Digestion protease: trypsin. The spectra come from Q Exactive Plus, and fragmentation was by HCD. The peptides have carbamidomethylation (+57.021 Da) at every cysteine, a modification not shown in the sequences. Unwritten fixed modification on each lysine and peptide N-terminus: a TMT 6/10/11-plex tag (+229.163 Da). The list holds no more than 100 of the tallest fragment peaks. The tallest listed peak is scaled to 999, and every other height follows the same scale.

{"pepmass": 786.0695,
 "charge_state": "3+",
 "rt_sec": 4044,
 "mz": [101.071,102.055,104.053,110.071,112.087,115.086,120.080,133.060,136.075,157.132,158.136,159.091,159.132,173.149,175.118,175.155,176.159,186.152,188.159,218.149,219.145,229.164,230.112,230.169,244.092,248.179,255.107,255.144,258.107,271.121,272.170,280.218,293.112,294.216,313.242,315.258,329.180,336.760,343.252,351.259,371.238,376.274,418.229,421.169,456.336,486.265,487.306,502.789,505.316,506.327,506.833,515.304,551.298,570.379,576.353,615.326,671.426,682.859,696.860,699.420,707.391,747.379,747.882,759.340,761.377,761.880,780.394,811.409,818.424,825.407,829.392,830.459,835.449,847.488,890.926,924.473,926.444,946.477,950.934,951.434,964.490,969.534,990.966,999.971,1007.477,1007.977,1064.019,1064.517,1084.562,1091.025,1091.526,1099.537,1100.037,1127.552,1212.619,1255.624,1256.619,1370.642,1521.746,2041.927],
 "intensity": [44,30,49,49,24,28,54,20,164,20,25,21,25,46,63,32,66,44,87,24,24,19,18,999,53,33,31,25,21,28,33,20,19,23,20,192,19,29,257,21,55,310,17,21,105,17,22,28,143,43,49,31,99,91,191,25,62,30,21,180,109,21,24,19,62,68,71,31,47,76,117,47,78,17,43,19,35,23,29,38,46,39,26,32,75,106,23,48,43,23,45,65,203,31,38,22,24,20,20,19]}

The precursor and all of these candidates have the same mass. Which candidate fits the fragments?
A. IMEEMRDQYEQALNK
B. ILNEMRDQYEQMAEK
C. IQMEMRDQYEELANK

Option B: ILNEMRDQYEQMAEK. Matched b and y ions stand at 4 for A, 26 for B and 5 for C.

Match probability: 99%
Annotated peaks: immonium Q 101.071; immonium E 102.055; immonium M 104.053; immonium R-17 112.087; immonium Y 136.075; int EQ-28 230.112; cleaved tag 230.169; int NE 244.092; int EQ 258.107; int YE 293.112; a1 315.258; b1 343.252; y1 376.274; y5(2+) 418.229; int QYE 421.169; b2 456.336; y2-18 487.306; y2 505.316; b7(2+) 551.298; b3 570.379; y3 576.353; b8(2+) 615.326; a4 671.426; b9(2+) 696.860; b4 699.420; y4 707.391; b10(2+) 761.377; b10(2+)+i 761.880; parent-17(3+) 780.394; y5-17 818.424; b11(2+) 825.407; y11(2+) 829.392; b5 830.459; y5 835.449; b12(2+) 890.926; b13(2+) 926.444; y6-18 946.477; y13(2+) 950.934; y13(2+)+i 951.434; y6 964.490; b6-17 969.534; b14(2+) 990.966; y14(2+) 1007.477; y14(2+)+i 1007.977; b7-17 1084.562; y7 1127.552; b8-17 1212.619; y9 1370.642; b10 1521.746